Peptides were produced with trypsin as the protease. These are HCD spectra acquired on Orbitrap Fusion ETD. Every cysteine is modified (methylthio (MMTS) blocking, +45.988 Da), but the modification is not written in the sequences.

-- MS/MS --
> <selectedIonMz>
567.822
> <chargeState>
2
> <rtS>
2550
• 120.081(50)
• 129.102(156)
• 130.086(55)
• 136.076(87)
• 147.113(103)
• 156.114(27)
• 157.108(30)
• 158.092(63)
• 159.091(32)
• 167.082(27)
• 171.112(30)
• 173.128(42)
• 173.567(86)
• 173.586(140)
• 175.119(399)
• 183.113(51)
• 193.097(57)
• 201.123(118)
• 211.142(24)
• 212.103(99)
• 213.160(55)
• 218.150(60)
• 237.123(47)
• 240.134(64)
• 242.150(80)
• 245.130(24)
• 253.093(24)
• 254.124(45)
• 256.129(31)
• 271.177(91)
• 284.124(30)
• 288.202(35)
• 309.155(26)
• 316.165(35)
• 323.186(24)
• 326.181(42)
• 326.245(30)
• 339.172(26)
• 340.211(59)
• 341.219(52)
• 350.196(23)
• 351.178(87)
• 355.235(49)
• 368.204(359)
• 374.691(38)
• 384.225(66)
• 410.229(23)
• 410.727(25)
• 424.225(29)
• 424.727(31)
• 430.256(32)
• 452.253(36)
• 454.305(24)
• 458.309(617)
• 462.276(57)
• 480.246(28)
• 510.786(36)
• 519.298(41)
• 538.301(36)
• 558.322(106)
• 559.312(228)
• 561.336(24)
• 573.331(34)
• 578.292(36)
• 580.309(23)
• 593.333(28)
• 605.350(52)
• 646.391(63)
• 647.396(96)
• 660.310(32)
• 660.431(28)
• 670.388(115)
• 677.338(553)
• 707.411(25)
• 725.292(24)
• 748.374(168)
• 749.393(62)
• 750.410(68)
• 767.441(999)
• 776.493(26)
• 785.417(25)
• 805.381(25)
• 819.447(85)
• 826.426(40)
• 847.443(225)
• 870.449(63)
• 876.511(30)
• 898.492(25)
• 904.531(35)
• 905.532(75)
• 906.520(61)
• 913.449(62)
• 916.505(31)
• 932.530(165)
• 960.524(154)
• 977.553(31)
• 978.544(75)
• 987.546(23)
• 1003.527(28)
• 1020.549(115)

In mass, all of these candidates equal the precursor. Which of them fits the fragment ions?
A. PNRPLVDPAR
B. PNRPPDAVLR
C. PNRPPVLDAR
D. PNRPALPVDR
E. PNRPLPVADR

The answer is B, PNRPPDAVLR.

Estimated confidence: very high
Peak annotations: y7 at 767.441; y4 at 458.309; b6 at 677.338; y1 at 175.119; b3 at 368.204; prec-17^2 at 559.312; b8 at 847.443; b7 at 748.374; a9 at 932.530; b9 at 960.524; y6 at 670.388; b2 at 212.103; y2-17 at 271.177; b3-17 at 351.178; a8 at 819.447; y8-18 at 905.532; y7-17 at 750.410; y7^2 at 384.225; y1-17 at 158.092; y8-17 at 906.520; a3 at 340.211; y8^2 at 462.276; internal VL at 213.160; y9^2 at 519.298; b7^2 at 374.691; y9-17^2 at 510.786; y2 at 288.202; y5 at 573.331; b6-17 at 660.310; b8^2 M+1 at 424.727; y1-18 at 157.108; internal AV at 171.112; internal PDA at 284.124; b8^2 at 424.225; internal PPDAVL at 593.333; internal PPDAV at 480.246; b6^2 at 339.172; b3-18 at 350.196